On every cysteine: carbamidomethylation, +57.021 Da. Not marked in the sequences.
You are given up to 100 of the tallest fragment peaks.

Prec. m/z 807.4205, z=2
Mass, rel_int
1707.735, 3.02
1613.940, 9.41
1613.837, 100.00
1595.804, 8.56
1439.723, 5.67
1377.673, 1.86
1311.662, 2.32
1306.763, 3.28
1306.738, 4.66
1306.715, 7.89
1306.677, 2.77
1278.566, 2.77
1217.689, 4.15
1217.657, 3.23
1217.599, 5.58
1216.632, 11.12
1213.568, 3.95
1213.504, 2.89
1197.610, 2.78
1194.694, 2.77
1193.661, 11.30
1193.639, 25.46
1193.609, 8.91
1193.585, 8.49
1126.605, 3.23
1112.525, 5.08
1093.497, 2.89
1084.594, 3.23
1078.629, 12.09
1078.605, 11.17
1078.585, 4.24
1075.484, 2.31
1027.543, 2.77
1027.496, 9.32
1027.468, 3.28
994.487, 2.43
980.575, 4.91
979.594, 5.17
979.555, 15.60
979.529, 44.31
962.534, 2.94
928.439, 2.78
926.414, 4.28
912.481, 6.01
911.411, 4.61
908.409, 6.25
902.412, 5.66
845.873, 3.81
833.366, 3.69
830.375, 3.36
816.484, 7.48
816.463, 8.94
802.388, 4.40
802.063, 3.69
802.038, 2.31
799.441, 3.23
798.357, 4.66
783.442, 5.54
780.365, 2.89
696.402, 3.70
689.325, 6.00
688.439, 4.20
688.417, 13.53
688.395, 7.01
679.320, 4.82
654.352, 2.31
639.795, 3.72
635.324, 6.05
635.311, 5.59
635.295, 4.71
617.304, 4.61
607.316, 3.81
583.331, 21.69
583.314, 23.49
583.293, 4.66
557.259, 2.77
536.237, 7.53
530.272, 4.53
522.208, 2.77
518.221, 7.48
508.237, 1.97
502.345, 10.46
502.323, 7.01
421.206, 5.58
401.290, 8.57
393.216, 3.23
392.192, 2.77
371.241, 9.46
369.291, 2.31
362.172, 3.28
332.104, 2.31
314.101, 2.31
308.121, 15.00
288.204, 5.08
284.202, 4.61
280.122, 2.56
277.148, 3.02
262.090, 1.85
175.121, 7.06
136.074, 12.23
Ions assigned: 175.121 = y1 +R, 288.204 = y2 +I, 401.290 = y3 +L, 502.345 = y4 +T, 688.417 = y5 +W, 816.463 = y6 +Q, 979.529 = y7 +Y, 1078.605 = y8 +V, 1193.639 = y9 +D, 1306.715 = y10 +L, 308.121 = b3 +SGY, 421.206 = b4 +L, 536.237 = b5 +D, 635.311 = b6 +V, 798.357 = b7 +Y, 926.414 = b8 +Q, 1112.525 = b9 +W, 1213.568 = b10 +T, 1439.723 = b12 +LI, 799.441 = y6-NH3, 518.221 = b5-H2O, 617.304 = b6-H2O, 780.365 = b7-H2O, 908.409 = b8-H2O, 393.216 = a4, 1613.837 = precursor, 136.074 = immonium Y
Top hit: SGYLDVYQWTLIR
Estimated probability: 99%
Modified residues: none
Molecular formula: C76H112N18O21
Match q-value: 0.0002
Measured neutral mass: 1612.826 Da

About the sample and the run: Recorded for this sample: organism: Mycobacterium bovis BCG; medium: Sauton medium; extract: SDS-PAGE gel band, in-gel trypsin digest. The protease here was trypsin. Spectrometer: TripleTOF 5600.